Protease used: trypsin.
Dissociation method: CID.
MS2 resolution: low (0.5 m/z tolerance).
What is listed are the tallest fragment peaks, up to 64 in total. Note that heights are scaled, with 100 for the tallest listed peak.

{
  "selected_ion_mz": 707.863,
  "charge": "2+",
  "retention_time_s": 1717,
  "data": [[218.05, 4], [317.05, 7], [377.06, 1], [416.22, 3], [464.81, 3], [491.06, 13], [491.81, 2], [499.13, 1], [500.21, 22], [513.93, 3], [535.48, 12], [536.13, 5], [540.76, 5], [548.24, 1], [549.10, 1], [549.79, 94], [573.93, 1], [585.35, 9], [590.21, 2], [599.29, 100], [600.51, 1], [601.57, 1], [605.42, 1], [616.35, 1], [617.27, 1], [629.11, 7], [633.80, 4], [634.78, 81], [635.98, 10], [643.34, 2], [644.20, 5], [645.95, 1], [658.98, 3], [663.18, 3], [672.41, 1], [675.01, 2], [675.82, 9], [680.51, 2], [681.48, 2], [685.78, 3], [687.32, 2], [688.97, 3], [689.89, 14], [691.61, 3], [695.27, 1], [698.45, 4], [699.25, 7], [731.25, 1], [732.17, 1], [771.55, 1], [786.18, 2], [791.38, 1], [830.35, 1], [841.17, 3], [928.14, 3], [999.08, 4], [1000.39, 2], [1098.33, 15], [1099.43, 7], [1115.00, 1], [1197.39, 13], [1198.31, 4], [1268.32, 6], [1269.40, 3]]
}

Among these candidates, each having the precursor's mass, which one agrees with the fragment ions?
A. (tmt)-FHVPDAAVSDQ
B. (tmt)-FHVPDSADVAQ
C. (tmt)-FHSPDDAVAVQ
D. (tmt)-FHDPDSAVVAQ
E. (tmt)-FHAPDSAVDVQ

The answer is (tmt)-FHDPDSAVVAQ, option D. The counts of b and y ions that match are 5 for A, 12 for B, 15 for C, 20 for D and 6 for E.

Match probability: 99%
Fragment annotation:
y2: 218.05
y3: 317.05
y4: 416.22
b7-H2O++: 491.06
b7++: 500.21
b2: 513.93
b8++: 549.79
b9++: 599.29
b3: 629.11
b10++: 634.78
y7: 688.97
y8: 786.18
b5: 841.17
b6: 928.14
b8: 1098.33
b8 13C: 1099.43
b9: 1197.39
b9 13C: 1198.31
b10: 1268.32
b10 13C: 1269.40